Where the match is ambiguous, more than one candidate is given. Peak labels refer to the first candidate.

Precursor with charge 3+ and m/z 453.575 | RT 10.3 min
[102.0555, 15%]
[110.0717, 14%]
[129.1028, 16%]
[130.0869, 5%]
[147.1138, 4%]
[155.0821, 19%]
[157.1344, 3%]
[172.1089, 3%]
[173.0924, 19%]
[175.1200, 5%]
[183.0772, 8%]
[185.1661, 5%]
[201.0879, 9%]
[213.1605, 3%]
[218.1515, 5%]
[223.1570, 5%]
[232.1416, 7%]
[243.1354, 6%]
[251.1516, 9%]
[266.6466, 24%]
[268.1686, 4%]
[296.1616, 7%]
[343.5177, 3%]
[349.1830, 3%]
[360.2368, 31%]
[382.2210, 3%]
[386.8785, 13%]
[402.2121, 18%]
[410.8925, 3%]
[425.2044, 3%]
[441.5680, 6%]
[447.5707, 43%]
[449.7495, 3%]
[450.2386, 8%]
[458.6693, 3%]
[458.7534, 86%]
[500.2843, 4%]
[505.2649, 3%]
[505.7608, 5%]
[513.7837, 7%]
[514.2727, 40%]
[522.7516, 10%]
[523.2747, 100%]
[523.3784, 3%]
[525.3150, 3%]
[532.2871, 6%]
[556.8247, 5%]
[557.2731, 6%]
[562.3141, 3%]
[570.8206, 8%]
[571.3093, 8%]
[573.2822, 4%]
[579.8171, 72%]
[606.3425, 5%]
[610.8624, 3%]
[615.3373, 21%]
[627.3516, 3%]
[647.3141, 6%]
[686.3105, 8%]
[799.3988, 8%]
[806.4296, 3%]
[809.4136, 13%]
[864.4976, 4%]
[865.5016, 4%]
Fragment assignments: y9^2 523.2747, y8^2 458.7534, y10^2 579.8171, prec-H2O^3 447.5707, y5-H2O 514.2727, y3 360.2368, y5^2 266.6466, y11^2 615.3373, a2 173.0924, y7^2 402.2121, a1 102.0555, y10^3 386.8785, b7-H2O 809.4136, b2 201.0879, y8-NH3^2 450.2386, y10-NH3^2 571.3093, b2-H2O 183.0772, b3-H2O 296.1616, y2 232.1416, y5 532.2871, internal-LE 243.1354, y6 647.3141, y1 175.1200, b4-H2O 425.2044, y8-H2O^2 449.7495, y3-NH3^2 172.1089
Possible sequences: {"EALELRDGDKGR": "99%"}
Formula: C55H95N19O21
Monoisotopic mass: 1357.6950 Da
Intensity explained: 73%
Bond coverage: 10 of 11
Organism: Nitratidesulfovibrio vulgaris
Precursor neutral mass: 1357.703 Da
Order not fixed by the main ion series: G8-D9

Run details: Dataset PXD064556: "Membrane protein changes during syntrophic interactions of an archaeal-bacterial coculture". The study covers Nitratidesulfovibrio vulgaris str. Hildenborough and Methanococcus maripaludis S2. Sample conditions: material: whole cells; medium: CCMA medium, anaerobic, 37 °C; time: stationary phase. Proteolysis: trypsin. Note that the data were acquired on Orbitrap Exploris 480 with HCD fragmentation.